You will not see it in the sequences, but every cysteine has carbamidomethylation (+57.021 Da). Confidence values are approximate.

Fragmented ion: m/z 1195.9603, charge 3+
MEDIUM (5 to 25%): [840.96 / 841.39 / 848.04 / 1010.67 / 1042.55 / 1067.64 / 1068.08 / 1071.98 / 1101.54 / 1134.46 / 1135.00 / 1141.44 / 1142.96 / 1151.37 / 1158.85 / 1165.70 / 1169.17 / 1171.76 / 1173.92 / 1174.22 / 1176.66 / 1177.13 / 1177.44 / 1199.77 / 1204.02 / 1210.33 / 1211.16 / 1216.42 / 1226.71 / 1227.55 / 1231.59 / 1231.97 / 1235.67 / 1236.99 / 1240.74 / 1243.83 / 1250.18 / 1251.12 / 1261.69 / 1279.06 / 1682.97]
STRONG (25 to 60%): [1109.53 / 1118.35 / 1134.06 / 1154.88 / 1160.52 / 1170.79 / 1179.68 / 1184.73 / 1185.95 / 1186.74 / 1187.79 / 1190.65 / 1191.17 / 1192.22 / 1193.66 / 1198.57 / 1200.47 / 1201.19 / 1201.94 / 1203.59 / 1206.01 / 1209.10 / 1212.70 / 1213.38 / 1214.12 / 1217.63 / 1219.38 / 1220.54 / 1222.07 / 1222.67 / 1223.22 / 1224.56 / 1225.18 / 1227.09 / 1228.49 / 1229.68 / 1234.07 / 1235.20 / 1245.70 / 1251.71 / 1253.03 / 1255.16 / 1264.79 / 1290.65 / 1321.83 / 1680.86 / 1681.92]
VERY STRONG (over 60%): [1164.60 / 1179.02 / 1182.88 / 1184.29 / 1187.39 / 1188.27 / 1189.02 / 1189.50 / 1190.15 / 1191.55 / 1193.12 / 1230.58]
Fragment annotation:
- 1101.54: y10+
- 1321.83: y12+ +GY
- 1680.86: y15+ +PFD
- 1264.79: y11+ or b12+
- 1681.92: y15+ 13C
Interpretation: LLGLEDRPAGQNCVVAVLPFDGYNIEDAIVLSK
Confidence: possible
Also possible: none
Precursor neutral mass: 3584.859 Da

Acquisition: Taxonomy: Nitrosopumilus maritimus SCM1. Recorded for this sample: strain: SCM1; material: whole cells; medium: trace metal clean medium with 1 mM ammonia. Proteolytic enzyme: trypsin. For these measurements the instrument was Orbitrap Fusion. Fragment masses are of low resolution, good to about 0.5 m/z.